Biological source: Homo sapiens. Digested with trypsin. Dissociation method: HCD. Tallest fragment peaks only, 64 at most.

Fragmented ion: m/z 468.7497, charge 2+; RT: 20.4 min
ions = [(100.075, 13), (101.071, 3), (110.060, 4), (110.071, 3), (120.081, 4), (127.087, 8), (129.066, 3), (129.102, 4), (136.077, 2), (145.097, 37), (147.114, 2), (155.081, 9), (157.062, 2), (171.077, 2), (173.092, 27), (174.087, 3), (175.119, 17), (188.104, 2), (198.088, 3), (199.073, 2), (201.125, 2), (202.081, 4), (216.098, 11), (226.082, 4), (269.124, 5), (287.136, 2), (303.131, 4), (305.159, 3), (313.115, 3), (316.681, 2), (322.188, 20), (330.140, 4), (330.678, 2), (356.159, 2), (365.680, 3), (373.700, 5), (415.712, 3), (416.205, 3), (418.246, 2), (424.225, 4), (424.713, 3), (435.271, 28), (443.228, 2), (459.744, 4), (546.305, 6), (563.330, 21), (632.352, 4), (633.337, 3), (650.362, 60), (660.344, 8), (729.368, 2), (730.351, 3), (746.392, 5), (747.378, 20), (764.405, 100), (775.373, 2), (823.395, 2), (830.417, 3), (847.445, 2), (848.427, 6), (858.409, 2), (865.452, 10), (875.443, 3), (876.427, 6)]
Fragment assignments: 175.12 [y1 +R], 322.19 [y2 +F], 435.27 [y3 +L], 563.33 [y4 +Q], 650.36 [y5 +S], 764.41 [y6 +N], 865.45 [y7 +T], 173.09 [b2 +AT], 287.14 [b3 +N], 305.16 [y2-NH3], 418.25 [y3-NH3], 546.31 [y4-NH3], 632.35 [y5-H2O], 633.34 [y5-NH3], 316.68 [y5-H2O 2+], 746.39 [y6-H2O], 747.38 [y6-NH3], 373.70 [y6-H2O 2+], 847.45 [y7-H2O], 848.43 [y7-NH3], 424.23 [y7-H2O 2+], 424.71 [y7-NH3 2+], 155.08 [b2-H2O], 269.12 [b3-H2O], 356.16 [b4-H2O], 145.10 [a2], 459.74 [parent-H2O 2+], 174.09 [int NS-CO], 188.10 [int TN-CO], 198.09 [int TN-H2O], 202.08 [int NS], 216.10 [int TN], 303.13 [int TNS], 330.14 [int NSQ], 443.23 [int NSQL], 101.07 [Q immonium], 120.08 [F immonium]
Sequence: ATNSQLFR, probability 99%
Monoisotopic mass: 935.4825 Da
Error: +2.5 ppm
Explained intensity: 82%
Source protein: Thyroglobulin (TG, P01266)
Neutral mass: 935.485 Da
Order not shown by the fragments: none